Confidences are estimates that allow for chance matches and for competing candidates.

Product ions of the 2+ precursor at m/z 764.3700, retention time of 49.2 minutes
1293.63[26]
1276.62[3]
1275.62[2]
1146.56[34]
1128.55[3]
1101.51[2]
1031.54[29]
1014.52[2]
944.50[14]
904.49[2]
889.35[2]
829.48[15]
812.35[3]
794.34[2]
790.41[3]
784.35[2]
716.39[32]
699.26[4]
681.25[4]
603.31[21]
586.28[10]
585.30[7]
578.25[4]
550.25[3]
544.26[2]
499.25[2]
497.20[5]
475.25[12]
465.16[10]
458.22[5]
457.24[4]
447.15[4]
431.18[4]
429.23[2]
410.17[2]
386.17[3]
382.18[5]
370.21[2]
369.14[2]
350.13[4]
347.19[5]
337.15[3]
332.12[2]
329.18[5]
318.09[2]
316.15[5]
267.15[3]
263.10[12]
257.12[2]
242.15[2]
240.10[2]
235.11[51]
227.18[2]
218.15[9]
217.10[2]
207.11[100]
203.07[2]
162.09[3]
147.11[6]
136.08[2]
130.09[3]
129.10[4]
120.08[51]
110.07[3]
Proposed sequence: SFFDSDIIQQEAK
Probability correct: 99%
Modifications: none | Formula: C68H102N16O24 | Calculated mass: 1526.7253 Da | Mass error: +0.1 ppm | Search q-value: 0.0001 | Protein: Slr1915 protein (slr1915, P73113) | Residues: 2-14 | Order not fixed by the main ion series: S1-F2
Matched peaks: 120.08 is F immonium, 129.10 is y(1)-H2O+, 130.09 is y(1)-NH3+, 147.11 is y(1)+, 203.07 is int(DS), 207.11 is a(2)+, 217.10 is b(2)-H2O+, 218.15 is y(2)+, 227.18 is int(II), 235.11 is b(2)+, 242.15 is int(IQ), 257.12 is int(QQ), 263.10 is int(FD), 316.15 is int(SDI), 318.09 is int(DSD), 329.18 is y(3)-H2O+, 332.12 is int(FDS-H2O), 347.19 is y(3)+, 350.13 is int(FDS), 370.21 is int(IQQ), 382.18 is b(3)+, 386.17 is int(QQE), 410.17 is int(FFD), 429.23 is int(SDII), 431.18 is int(DSDI), 457.24 is y(4)-H2O+, 458.22 is y(4)-NH3+, 465.16 is int(FDSD), 475.25 is y(4)+, 497.20 is b(4)+, 499.25 is int(IQQE), 585.30 is y(5)-H2O+, 586.28 is y(5)-NH3+, 603.31 is y(5)+, 681.25 is b(6)-H2O+, 699.26 is b(6)+, 716.39 is y(6)+, 784.35 is a(7)+, 794.34 is b(7)-H2O+, 812.35 is b(7)+, 829.48 is y(7)+, 944.50 is y(8)+, 1031.54 is y(9)+, 1128.55 is y(10)-H2O+, 1146.56 is y(10)+, 1275.62 is y(11)-H2O+, 1276.62 is y(11)-NH3+, 1293.63 is y(11)+

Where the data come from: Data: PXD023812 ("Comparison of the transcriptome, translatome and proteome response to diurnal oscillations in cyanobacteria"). In terms of species, the sample is from Synechocystis sp. PCC 6803 substr. GT-I. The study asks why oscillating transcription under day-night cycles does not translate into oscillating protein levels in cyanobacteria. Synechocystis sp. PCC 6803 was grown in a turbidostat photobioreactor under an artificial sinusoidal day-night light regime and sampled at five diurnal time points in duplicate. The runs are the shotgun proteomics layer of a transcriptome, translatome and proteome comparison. Protease: trypsin. These are HCD spectra acquired on Q Exactive HF.